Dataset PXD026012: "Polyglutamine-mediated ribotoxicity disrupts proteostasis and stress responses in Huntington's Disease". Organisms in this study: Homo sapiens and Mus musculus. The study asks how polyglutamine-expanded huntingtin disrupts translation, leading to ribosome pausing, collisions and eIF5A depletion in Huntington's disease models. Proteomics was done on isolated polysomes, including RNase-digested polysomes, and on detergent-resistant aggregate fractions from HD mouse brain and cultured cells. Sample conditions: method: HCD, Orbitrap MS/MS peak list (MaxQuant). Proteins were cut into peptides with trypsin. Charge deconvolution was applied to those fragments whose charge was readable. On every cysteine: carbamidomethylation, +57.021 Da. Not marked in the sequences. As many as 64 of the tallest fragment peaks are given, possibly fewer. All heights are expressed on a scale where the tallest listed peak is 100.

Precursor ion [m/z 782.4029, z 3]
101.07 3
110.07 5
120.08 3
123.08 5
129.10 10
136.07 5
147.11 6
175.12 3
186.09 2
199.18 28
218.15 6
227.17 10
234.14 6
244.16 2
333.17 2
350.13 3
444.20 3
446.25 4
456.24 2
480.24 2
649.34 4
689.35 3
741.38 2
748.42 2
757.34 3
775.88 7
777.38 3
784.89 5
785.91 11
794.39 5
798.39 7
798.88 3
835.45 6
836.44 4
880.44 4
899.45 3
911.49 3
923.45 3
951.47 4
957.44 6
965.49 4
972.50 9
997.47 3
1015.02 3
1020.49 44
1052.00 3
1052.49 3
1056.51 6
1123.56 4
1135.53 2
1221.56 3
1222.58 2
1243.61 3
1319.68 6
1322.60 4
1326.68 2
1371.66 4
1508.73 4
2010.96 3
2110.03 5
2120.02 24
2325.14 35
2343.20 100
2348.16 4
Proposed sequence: LIGDAAKNQVAMNPQNTVFDAK [fairly confident, 90%]
Modifications: none
Calculated monoisotopic mass: 2344.1845 Da
Mass error: +1.0 ppm
Intensity explained: 19%
Cleavages seen: 8 of 21
Measured neutral mass: 2344.187 Da
Order not fixed by the main ion series: G3-Q9, V10-N13, P14-Q15, N16-V18
Marked peaks: 101.07 (immonium Q), 120.08 (immonium F), 129.10 (y1-H2O), 147.11 (y1), 199.18 (a2), 218.15 (y2), 227.17 (b2), 333.17 (y3), 456.24 (b9++), 480.24 (y4), 777.38 (y7-NH3), 794.39 (y7), 911.49 (b9), 1326.68 (b13), 2110.03 (b20-H2O)